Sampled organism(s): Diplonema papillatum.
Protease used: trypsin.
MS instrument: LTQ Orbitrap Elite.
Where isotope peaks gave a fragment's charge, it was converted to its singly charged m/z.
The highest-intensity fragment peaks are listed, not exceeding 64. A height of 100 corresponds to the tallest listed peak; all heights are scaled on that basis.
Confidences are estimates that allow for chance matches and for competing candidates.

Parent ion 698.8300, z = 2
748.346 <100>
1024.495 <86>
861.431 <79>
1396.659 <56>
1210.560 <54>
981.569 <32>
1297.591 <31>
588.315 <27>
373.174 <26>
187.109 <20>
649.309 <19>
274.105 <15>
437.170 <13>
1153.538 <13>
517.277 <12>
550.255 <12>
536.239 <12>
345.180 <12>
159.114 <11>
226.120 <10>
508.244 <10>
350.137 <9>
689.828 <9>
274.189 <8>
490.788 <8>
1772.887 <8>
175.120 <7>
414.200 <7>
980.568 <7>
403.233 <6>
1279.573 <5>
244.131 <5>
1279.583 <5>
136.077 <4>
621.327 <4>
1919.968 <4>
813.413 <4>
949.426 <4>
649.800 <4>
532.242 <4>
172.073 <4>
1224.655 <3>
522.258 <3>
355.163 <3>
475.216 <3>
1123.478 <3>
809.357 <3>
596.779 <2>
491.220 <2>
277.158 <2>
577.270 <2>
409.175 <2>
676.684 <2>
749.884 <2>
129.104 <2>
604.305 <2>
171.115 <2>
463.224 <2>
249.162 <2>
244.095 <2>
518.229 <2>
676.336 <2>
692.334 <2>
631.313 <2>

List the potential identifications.
VSGEYLC[Carbamidomethyl]ANEVR - 0.99

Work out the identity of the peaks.
m/z 175.120: y1
m/z 274.189: y2
m/z 403.233: y3
m/z 517.277: y4
m/z 588.315: y5
m/z 748.346: y6
m/z 861.431: y7
m/z 1024.495: y8
m/z 1153.538: y9
m/z 577.270: y9++
m/z 1210.560: y10
m/z 1297.591: y11
m/z 187.109: b2
m/z 244.131: b3
m/z 373.174: b4
m/z 536.239: b5
m/z 809.357: b7
m/z 1123.478: b10
m/z 596.779: y10-H2O++
m/z 1279.573: y11-H2O
m/z 226.120: b3-H2O
m/z 355.163: b4-H2O
m/z 518.229: b5-H2O
m/z 631.313: b6-H2O
m/z 159.114: a2
m/z 345.180: a4
m/z 508.244: a5
m/z 689.828: parent-H2O++
m/z 1396.659: parent
m/z 244.095: internal NE
m/z 249.162: internal YL-CO
m/z 274.105: internal SGE
m/z 277.158: internal YL
m/z 350.137: internal GEY
m/z 414.200: internal ANEV
m/z 437.170: internal SGEY
m/z 463.224: internal GEYL
m/z 136.077: Imm-Y

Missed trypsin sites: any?
Zero.

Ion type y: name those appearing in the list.
y1, y2, y3, y4, y5, y6, y7, y8, y9, y10 and y11.